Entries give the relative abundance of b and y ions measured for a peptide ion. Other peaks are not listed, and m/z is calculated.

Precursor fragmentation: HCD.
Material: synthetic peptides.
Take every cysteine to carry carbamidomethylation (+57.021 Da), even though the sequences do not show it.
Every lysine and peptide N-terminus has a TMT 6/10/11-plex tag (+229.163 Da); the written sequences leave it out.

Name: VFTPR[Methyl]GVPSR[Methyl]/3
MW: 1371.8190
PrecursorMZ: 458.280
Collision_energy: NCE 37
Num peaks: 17
187.11 130 y3++
189.13 919 y1
276.17 60 y2
329.24 519 b1
350.22 20 y6++
373.22 929 y3
398.74 190 y7++
422.77 110 b5++
449.27 50 y8++
451.28 150 b6++
472.29 180 y4
476.31 749 b2
500.81 380 b7++
522.80 350 y9++
529.31 999 y5
577.35 869 b3
592.85 250 b9++

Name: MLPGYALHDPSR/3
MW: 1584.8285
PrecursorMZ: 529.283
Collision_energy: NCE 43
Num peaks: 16
175.12 460 y1
262.15 30 y2
306.15 80 y5++
359.20 999 y3
361.21 609 b1
474.23 50 y4
474.29 629 b2
571.35 50 b3
611.29 70 y5
628.37 480 b4
706.37 10 b11++
724.37 40 y6
791.43 180 b5
795.41 30 y7
862.47 70 b6
1112.55 10 y10

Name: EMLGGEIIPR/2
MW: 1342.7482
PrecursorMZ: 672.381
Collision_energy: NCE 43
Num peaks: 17
175.12 509 y1
272.17 729 y2
359.21 759 b1
385.26 140 y3
490.25 470 b2
498.34 280 y4
603.34 230 b3
627.38 30 y5
660.36 150 b4
684.40 40 y6
717.38 320 b5
741.43 160 y7
846.42 999 b6
854.51 110 y8
959.51 180 b7
985.55 170 y9
1072.59 20 b8

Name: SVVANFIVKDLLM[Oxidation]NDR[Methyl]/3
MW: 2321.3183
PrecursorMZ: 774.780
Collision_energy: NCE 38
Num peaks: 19
189.13 969 y1
304.16 130 y2
317.20 310 b1
416.27 380 b2
418.20 110 y3
515.34 340 b3
586.38 250 b4
700.42 490 b5
708.95 230 b9++
738.43 60 y10++
766.47 999 b10++
791.41 120 y6
823.01 310 b11++
847.49 390 b6
879.55 200 b12++
904.50 80 y13++
960.57 160 b7
1059.64 140 b8
1067.60 140 b15++

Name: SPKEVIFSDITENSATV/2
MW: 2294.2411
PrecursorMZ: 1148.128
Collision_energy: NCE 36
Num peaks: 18
219.13 30 y2
317.20 90 b1
673.91 60 b8++
731.42 999 b9++
771.51 20 b3
787.96 240 b10++
838.49 170 b11++
900.56 140 b4
903.01 140 b12++
960.03 140 b13++
999.62 90 b5
1003.55 70 b14++
1039.06 10 b15++
1112.71 90 b6
1259.78 50 b7
1346.81 20 b8
1461.84 90 b9
1574.92 20 b10

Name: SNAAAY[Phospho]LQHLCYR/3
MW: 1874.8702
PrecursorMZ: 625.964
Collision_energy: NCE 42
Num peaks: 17
175.12 400 y1
317.20 90 b1
338.18 140 y2
374.68 190 y5++
431.25 310 b2
498.21 400 y3
502.28 599 b3
573.32 759 b4
611.30 589 y4
644.36 999 b5
748.36 460 y5
876.41 170 y6
887.39 360 b6
989.50 90 y7
1000.47 90 b7
1128.53 70 b8
1303.57 30 y9

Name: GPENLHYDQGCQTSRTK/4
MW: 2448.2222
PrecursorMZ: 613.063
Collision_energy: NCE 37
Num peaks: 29
287.19 170 b1
360.73 20 y4++
376.28 100 y1
384.24 20 b2
411.26 10 y5++
439.24 50 b6++
475.29 10 y6++
477.32 120 y2
513.29 310 b3
520.77 10 b7++
555.30 20 y7++
570.61 10 y12+++
578.29 40 b8++
583.81 60 y8++
627.33 999 b4
647.84 220 y9++
670.83 20 b10++
705.35 140 y10++
720.46 10 y4
740.41 390 b5
786.89 190 y11++
821.50 20 y5
855.41 40 y12++
877.47 30 b6
949.56 10 y6
1109.59 10 y7
1166.61 20 y8
1294.67 10 y9
1409.70 10 y10

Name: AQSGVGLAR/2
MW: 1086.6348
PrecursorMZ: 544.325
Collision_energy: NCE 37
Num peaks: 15
175.12 669 y1
246.16 40 y2
301.21 200 b1
416.26 60 y4
429.27 130 b2
515.33 20 y5
516.30 100 b3
572.35 130 y6
573.32 360 b4
659.38 210 y7
672.39 270 b5
729.41 999 b6
787.44 290 y8
842.49 420 b7
913.53 310 b8

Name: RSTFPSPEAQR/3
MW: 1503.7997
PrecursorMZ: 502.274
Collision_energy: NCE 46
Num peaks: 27
175.12 999 y1
193.64 250 b1++
237.16 140 b2++
252.13 20 y4++
287.68 210 b3++
300.66 100 y5++
303.18 100 y2
361.21 210 b4++
374.21 689 y3
386.27 130 b1
409.74 170 b5++
453.26 280 b6++
473.30 50 b2
501.78 40 b7++
503.26 380 y4
566.30 110 b8++
574.35 160 b3
600.31 839 y5
687.34 380 y6
721.42 190 b4
784.39 350 y7
818.47 10 b5
905.50 60 b6
931.46 30 y8
1032.51 10 y9
1119.54 30 y10
1131.60 10 b8

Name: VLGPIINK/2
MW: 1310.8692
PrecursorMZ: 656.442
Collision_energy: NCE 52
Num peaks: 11
329.24 999 b1
376.28 210 y1
442.32 250 b2
490.32 190 y2
499.34 290 b3
596.40 30 b4
603.40 100 y3
709.48 40 b5
716.49 10 y4
813.54 10 y5
870.56 20 y6